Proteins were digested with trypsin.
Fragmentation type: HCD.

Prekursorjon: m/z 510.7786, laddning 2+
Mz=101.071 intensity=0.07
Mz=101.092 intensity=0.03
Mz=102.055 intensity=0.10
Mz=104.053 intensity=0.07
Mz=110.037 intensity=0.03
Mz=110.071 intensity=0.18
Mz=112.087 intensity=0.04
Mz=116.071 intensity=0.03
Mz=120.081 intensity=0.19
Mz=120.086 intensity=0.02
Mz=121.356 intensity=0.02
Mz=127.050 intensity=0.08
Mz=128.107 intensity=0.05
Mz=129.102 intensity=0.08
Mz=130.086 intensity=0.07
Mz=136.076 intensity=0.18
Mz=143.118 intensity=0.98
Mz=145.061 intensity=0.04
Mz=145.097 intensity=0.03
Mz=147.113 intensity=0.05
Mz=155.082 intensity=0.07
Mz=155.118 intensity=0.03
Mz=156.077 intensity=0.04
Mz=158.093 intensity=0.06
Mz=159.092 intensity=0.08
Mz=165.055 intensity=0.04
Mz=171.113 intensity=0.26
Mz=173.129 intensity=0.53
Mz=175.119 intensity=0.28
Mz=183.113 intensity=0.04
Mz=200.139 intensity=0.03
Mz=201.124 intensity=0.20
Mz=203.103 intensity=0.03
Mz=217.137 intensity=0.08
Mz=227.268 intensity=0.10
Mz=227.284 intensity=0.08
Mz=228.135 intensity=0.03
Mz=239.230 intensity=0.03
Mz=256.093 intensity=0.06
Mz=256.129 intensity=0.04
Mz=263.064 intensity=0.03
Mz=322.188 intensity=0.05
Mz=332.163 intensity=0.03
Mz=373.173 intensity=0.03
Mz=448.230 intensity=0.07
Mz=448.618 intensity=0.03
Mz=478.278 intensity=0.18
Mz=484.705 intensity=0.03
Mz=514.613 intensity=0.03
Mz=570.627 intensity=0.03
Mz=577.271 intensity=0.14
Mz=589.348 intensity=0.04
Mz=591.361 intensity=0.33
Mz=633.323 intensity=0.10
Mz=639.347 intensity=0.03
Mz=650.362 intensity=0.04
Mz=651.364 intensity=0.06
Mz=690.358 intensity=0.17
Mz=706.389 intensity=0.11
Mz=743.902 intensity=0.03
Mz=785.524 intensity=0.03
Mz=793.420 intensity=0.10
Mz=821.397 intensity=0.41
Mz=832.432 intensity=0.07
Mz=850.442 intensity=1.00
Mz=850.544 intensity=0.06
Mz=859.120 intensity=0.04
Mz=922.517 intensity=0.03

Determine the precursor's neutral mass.
The neutral mass is 1019.543 Da, from (m/z − 1.00728) × 2.

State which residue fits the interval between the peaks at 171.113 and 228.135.
For a gap of 57.022, the match is glycine (G), with residue mass 57.021.

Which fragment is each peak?
175.119,y1
322.188,y2
478.278,y4
591.361,y5
706.389,y6
793.420,y7
850.442,y8
171.113,b2
228.135,b3
158.093,y1-NH3
832.432,y8-H2O
143.118,a2
200.139,a3
127.050,internal GS-H2O
145.061,internal GS
373.173,internal GSDL
112.087,imm R-NH3
120.081,imm F

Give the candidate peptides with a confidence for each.
AVGSDLGVFR
Match confidence: very strong
Competing matches: none

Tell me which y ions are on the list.
y1, y2, y4, y5, y6, y7 and y8.

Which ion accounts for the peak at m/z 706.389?
m/z 706.389 corresponds to y6, i.e. the last 6 residues (DLGVFR), charge 1+.